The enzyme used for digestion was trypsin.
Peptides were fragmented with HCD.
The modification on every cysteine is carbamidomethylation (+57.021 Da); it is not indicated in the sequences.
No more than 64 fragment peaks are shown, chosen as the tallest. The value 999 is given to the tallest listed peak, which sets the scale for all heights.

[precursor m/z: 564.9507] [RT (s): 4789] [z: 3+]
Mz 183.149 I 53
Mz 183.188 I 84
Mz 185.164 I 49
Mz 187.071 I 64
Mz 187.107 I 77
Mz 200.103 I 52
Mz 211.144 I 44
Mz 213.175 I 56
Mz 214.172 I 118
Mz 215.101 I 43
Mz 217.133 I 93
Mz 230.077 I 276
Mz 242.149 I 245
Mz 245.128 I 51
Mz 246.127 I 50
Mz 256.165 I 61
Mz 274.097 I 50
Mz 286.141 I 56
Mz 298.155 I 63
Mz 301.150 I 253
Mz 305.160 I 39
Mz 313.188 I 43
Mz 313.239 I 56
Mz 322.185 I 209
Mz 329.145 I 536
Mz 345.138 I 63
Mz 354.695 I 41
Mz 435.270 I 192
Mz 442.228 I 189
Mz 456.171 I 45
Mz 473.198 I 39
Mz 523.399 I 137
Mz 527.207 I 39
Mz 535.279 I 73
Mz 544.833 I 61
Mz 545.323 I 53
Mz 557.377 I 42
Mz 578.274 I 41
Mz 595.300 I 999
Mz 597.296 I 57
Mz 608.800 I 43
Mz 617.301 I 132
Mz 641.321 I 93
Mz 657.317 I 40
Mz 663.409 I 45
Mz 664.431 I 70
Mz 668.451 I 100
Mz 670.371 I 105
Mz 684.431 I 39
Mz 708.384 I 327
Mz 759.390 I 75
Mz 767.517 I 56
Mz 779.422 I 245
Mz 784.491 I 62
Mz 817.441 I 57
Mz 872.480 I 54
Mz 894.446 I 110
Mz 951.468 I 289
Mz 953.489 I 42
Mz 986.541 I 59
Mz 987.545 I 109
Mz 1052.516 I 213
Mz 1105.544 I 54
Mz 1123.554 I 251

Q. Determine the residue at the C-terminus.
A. R, that is, arginine.

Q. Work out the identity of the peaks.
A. 187.071 (internal DA) | 187.107 (internal DV-CO) | 200.103 (internal QA) | 215.101 (internal DV) | 230.077 (b(2)) | 242.149 (internal IQ) | 298.155 (y(4)^2+) | 301.150 (a(3)) | 305.160 (y(2)-NH3) | 313.188 (internal IQA) | 322.185 (y(2)) | 329.145 (b(3)) | 345.138 (internal ATGD) | 354.695 (y(5)^2+) | 435.270 (y(3)) | 442.228 (b(4)) | 578.274 (y(4)-NH3) | 595.300 (y(4)) | 617.301 (y(11)-H2O^2+) | 641.321 (b(6)) | 708.384 (y(5)) | 779.422 (y(6)) | 894.446 (y(7)) | 951.468 (y(8)) | 1052.516 (y(9)) | 1105.544 (y(10)-H2O) | 1123.554 (y(10))

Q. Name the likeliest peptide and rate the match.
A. [Carbamyl]-ADVIQATGDAICIFR
Assignment confidence: secure